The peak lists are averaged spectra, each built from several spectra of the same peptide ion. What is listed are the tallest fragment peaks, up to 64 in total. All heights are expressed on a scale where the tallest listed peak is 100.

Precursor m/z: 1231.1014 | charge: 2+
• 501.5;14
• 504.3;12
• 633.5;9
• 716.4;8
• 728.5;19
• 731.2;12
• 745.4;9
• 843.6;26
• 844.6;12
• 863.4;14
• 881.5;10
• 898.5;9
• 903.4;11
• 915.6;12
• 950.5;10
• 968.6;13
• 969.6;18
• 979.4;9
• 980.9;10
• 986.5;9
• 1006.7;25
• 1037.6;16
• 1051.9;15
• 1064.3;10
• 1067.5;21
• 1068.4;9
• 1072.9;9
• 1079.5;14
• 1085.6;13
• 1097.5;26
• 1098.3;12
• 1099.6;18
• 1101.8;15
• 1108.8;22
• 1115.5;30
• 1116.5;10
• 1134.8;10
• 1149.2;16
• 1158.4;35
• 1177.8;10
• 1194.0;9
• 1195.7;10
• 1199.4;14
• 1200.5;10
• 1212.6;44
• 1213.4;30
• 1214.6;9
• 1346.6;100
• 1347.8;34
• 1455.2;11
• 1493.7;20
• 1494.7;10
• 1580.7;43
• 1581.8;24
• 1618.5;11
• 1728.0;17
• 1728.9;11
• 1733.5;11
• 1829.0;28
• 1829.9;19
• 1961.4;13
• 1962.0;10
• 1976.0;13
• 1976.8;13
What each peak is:
- y5, 501.5
- y7 +NL, 728.5
- y8 +D, 843.6
- y9 +Y, 1006.7
- y10 +Q, 1134.8
- y12 +DP, 1346.6
- y13 +F, 1493.7
- y14 +S, 1580.7
- y15 +M[Oxidation], 1728.0
- y16 +T, 1829.0
- y17 +F, 1976.0
- y19++ +SA, 1067.5
- b6, 633.5
- b8 +TM[Oxidation], 881.5
- b9 +S, 968.6
- b10 +F, 1115.5
- b7-H2O, 716.4
- b8-H2O, 863.4
- b9-H2O, 950.5
- b10-H2O, 1097.5
- b11-H2O, 1212.6
- y8 M+1, 844.6
- b10-H2O M+1, 1098.3
- b10 M+1, 1116.5
- b11-H2O M+1, 1213.4
- y13 M+1, 1494.7
- y14 M+1, 1581.8
- y15 M+1, 1728.9
- y16 M+1, 1829.9
- y17 M+1, 1976.8
What it could be: {"IVDSAFTM[Oxidation]SFDPQYDNLLAAVK": "98%"}
PTMs: oxidation on M8; Molecular formula: C111H169N25O36S; Calculated mass: 2460.1883 Da; Intensity explained: 59%; Bonds covered: 12 of 21; From protein: Methionine aminopeptidase 2 (fma2, O60085)

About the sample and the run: Species of origin: Schizosaccharomyces pombe. The fragmentation method was CID. Fragments were measured at unit resolution, so match them within 0.5 m/z.